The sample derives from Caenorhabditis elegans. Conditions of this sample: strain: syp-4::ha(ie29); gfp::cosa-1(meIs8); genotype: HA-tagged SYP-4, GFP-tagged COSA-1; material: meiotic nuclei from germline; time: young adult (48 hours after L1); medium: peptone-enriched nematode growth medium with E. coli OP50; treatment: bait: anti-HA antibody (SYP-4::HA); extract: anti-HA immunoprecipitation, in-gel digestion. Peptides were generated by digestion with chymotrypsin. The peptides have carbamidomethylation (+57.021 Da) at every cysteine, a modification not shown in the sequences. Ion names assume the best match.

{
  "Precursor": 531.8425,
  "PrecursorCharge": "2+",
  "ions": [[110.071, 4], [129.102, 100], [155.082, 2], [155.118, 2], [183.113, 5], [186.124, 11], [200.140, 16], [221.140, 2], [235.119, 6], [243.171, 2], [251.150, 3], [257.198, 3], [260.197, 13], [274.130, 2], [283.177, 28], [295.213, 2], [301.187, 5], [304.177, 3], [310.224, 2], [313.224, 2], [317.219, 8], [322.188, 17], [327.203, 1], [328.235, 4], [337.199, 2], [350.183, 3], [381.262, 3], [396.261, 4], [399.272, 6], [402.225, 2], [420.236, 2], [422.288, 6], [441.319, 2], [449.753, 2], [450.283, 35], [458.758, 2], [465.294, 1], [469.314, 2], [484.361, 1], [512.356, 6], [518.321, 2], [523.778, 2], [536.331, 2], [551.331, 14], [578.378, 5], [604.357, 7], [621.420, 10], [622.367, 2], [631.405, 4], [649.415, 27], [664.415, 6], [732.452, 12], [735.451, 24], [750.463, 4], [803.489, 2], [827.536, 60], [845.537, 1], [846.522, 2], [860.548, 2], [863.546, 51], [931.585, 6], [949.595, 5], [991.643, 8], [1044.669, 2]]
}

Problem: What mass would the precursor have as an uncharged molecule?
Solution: Taking the proton mass 1.00728 off the m/z and then multiplying by 2 gives 1061.670 Da.

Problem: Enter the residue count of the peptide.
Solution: Its length is 10 residues.

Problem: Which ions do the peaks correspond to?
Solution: y2 +KL (260.197), y3 +G (317.219), y5 +HP (551.331), y6 +I (664.415), y7 +A (735.451), y8 +K (863.546), y9 +K (991.643), b2 +AK (200.140), b3 +K (328.235), b4 +A (399.272), b5 +I (512.356), b6 +H (649.415), b8 +PG (803.489), b9 +K (931.585), y2-NH3 (243.171), y4-H2O (396.261), y8-NH3 (846.522), b2-NH3 (183.113), b3-H2O (310.224), b4-H2O (381.262), b6-H2O (631.405), a5 (484.361), a6 (621.420), PGK internal (283.177), KAI internal (313.224), AIH internal (322.188), HPGK internal (420.236), KKAI internal (441.319), KAIH internal (450.283), imm(H) (110.071)

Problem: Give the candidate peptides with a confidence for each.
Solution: AKKAIHPGKL
Probability correct: 99%
Competing matches: none